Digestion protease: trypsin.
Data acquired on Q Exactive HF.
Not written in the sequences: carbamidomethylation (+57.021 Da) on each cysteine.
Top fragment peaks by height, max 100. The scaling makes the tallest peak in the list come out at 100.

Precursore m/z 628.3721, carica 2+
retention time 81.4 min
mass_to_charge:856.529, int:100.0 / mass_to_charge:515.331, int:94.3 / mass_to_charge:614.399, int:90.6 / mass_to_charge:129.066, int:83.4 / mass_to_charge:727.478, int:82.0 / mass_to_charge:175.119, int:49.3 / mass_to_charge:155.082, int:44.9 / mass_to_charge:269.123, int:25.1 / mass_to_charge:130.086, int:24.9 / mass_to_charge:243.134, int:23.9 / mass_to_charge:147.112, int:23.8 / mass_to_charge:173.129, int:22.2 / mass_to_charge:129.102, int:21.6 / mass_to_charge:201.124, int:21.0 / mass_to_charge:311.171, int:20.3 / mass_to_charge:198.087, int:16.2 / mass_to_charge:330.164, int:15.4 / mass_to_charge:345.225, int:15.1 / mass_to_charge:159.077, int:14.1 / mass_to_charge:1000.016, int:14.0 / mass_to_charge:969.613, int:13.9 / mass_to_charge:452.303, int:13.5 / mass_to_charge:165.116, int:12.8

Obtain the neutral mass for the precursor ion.
M = (m/z − 1.00728) × 2 = 1254.730 Da.

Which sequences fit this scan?
AGASLELVGIAVR
Assignment confidence: 99%
Competing matches: none

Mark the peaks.
856.529 (y8+), 515.331 (y5+), 614.399 (y6+), 129.066 (b2+), 727.478 (y7+), 175.119 (y1+), 269.123 (b4-H2O+), 243.134 (LE internal), 173.129 (SL-CO internal), 201.124 (SL internal), 330.164 (SLE internal), 345.225 (y3+), 159.077 (AS internal), 969.613 (y9+)

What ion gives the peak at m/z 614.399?
Identity of m/z 614.399: y6+ - the last 6 residues (VGIAVR), charge 1+.

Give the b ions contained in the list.
b2.

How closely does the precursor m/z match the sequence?
m/z calculated: 628.3721. Resulting error: 0.0 ppm.

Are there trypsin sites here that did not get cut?
Missed sites: 0.